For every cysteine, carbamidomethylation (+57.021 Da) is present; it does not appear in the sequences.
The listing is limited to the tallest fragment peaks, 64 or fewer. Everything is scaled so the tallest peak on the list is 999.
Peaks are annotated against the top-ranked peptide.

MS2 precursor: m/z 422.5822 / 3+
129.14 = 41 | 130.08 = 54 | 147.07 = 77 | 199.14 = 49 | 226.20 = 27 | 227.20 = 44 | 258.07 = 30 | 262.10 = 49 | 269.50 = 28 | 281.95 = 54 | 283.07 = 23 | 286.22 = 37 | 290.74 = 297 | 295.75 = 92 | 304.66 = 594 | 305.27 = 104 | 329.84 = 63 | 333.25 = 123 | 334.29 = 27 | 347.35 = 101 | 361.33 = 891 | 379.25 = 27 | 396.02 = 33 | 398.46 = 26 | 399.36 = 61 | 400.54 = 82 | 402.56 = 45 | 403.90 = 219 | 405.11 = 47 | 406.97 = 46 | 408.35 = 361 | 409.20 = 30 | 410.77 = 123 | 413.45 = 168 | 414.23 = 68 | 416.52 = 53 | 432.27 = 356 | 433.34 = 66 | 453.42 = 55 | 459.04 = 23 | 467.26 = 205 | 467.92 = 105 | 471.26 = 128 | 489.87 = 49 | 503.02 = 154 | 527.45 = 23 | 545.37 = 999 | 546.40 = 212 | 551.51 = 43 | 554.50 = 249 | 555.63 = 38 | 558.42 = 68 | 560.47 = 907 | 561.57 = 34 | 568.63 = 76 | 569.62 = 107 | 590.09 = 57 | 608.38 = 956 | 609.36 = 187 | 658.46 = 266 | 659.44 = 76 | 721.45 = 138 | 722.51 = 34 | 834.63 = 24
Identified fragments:
m/z 147.07: y1 +K
m/z 262.10: y2 +D
m/z 333.25: y3 +A
m/z 432.27: y4 +V
m/z 545.37: y5 +L
m/z 658.46: y6 +I
m/z 398.46: y7^2 +H
m/z 471.26: b4
m/z 608.38: b5 +H
m/z 304.66: b5^2
m/z 721.45: b6 +I
m/z 361.33: b6^2
m/z 834.63: b7 +L
m/z 467.26: b8^2 +V
m/z 503.02: b9^2 +A
m/z 560.47: b10^2 +D
m/z 130.08: y1-17
m/z 295.75: b5-18^2
m/z 433.34: y4 iso1
m/z 546.40: y5 iso1
m/z 609.36: b5 iso1
m/z 659.44: y6 iso1
m/z 722.51: b6 iso1
Proposed peptides:
- [+43.0058]-IRASHILVADK: probable
Chemical formula: C55H96N18O16
Monoisotopic mass: 1264.7252 Da
Precursor error: -0.3 ppm
Bond coverage: 7 of 10
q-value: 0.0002
Stretches of unproven order: I1-S4

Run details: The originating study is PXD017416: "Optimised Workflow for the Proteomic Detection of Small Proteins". The sample was prepared from Bacillus subtilis subsp. subtilis str. 168. Conditions of this sample: strain: 168 trp+; material: cells; extract: Lys-C digest; method: LTQ Orbitrap Elite, CID. Fragment ions were generated by CID. The fragment scans are low resolution (about ±0.5 m/z).